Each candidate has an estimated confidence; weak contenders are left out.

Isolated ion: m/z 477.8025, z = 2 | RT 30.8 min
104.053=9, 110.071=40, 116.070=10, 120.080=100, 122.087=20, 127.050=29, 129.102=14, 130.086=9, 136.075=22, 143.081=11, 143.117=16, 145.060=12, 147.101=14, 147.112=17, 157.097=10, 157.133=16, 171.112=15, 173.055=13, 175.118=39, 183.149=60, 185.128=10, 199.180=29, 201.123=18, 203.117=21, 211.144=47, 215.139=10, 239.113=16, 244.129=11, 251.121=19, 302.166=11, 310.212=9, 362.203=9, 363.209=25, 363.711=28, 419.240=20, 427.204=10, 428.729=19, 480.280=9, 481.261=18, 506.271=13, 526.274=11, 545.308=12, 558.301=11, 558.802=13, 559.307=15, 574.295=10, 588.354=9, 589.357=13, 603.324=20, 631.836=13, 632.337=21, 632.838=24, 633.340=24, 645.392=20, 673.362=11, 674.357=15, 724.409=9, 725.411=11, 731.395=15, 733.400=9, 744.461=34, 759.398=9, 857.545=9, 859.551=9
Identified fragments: a2 183.15; b2 211.14; y8 744.46; y7 645.39; y1 147.11; y1-H2O 129.10; y1-NH3 130.09; b3 310.21; y9 857.55; y4 362.20
Rank 1: PLVAIVAGSK
How sure: 55%
Runners-up: PIVDAIKAK (45%)

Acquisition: Digestion enzyme: trypsin. Peptides were fragmented with HCD and the spectra were recorded on Orbitrap Fusion.